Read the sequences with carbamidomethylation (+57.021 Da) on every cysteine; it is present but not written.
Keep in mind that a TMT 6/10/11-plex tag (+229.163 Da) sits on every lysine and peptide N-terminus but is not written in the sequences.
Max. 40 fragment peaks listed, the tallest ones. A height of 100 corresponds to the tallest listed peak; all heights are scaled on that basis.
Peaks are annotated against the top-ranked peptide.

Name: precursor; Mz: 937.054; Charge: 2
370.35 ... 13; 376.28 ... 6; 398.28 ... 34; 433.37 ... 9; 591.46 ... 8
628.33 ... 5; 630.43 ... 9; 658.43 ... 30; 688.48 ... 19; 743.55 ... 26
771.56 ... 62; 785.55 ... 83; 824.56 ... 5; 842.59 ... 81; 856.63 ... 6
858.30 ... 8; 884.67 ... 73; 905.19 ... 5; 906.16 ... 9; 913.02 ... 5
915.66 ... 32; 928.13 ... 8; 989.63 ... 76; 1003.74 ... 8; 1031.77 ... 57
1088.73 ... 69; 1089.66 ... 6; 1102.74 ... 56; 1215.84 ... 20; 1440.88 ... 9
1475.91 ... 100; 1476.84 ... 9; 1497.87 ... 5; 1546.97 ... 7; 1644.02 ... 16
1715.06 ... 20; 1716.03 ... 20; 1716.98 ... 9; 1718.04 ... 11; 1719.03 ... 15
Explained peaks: a2 = 370.35 | y1 = 376.28 | b2 = 398.28 | y2 = 433.37 | y4 = 591.46 | a4 = 630.43 | b4 = 658.43 | y5 = 688.48 | a5 = 743.55 | b5 = 771.56 | y6 = 785.55 | y7-H2O = 824.56 | y7 = 842.59 | a6 = 856.63 | b6 = 884.67 | precursor-H2O++ = 928.13 | y8 = 989.63 | a7 = 1003.74 | b7 = 1031.77 | b8 = 1088.73 | b8 isotope = 1089.66 | y9 = 1102.74 | y10 = 1215.84 | b12 = 1440.88 | y12 = 1475.91 | y12 isotope = 1476.84 | b13 = 1497.87 | y13 = 1546.97
Proposed peptides: {"PAPYIIFGPPGTGK": "near certain, 99%"}
Modifications: only the fixed ones
Chemical formula: C85[13C]8H143N17[15N]2O21
Calculated monoisotopic mass: 1872.0915 Da
Cleavages seen: 11 of 13
Taxon: Homo sapiens
Measured neutral mass: 1872.093 Da
Order taken from the database: P3-Y4, G11-T12

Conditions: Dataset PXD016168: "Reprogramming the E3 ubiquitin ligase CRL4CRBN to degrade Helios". Organism: Homo sapiens. Conditions of this sample: run type: fraction series; strain: Jurkat; material: cells; health: T-cell acute lymphoblastic leukemia cell line; time: 4 hours; tmt channels: vehicle (DMSO) x3, ALV1 1 µM, ALV2 1 µM; fraction: 16. The proteins were cleaved with trypsin. Data were collected with CID fragmentation on Orbitrap Fusion Lumos. Fragment tolerance: 0.5 m/z.